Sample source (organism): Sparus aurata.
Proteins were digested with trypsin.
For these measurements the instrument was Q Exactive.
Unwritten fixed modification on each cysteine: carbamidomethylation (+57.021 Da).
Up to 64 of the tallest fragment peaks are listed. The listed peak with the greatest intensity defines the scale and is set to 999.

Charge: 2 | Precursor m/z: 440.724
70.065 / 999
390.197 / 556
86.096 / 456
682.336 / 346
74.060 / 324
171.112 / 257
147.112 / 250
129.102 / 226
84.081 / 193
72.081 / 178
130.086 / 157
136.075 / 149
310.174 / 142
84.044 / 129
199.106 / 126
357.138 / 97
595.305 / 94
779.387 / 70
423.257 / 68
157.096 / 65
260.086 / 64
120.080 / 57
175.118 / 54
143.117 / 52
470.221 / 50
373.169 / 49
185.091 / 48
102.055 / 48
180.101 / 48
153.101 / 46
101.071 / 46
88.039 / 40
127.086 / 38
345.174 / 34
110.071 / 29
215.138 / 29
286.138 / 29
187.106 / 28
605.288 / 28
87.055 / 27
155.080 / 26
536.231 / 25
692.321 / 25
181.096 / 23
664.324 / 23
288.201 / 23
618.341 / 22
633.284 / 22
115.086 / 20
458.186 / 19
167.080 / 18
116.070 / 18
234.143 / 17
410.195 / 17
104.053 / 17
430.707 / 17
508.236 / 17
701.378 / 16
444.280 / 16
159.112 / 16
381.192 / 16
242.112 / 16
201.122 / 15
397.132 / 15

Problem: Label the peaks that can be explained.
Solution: 70.065 is immonium P, 390.197 is y7++, 86.096 is immonium L/I, 682.336 is y6, 74.060 is a1, 171.112 is a2, 147.112 is y1, 129.102 is y1-H2O, 84.081 is immonium K-NH3, 130.086 is y1-NH3, 136.075 is immonium Y, 310.174 is y2, 199.106 is b2, 357.138 is int PSGD, 595.305 is y5, 779.387 is y7, 423.257 is y3, 157.096 is int PS-CO, 260.086 is int SGD, 470.221 is int PSGDL, 373.169 is int SGDL, 185.091 is int PS, 88.039 is immonium D, 286.138 is b3, 181.096 is b2-H2O, 664.324 is y6-H2O, 633.284 is int PSGDLY, 458.186 is b5, 167.080 is int PS-H2O, 381.192 is y7-H2O++, 242.112 is int PSG

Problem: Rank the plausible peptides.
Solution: TPSGDLYK
Certainty: 99%

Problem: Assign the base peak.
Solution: The ion observed at m/z 70.065 is immonium P. It represents the immonium ion of proline.

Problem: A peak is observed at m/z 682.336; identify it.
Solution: The signal at m/z 682.336 is annotated y6: the last 6 residues (SGDLYK), charge 1+.

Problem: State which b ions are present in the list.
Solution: b2, b3 and b5.

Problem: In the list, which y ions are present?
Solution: y1, y2, y3, y5, y6 and y7.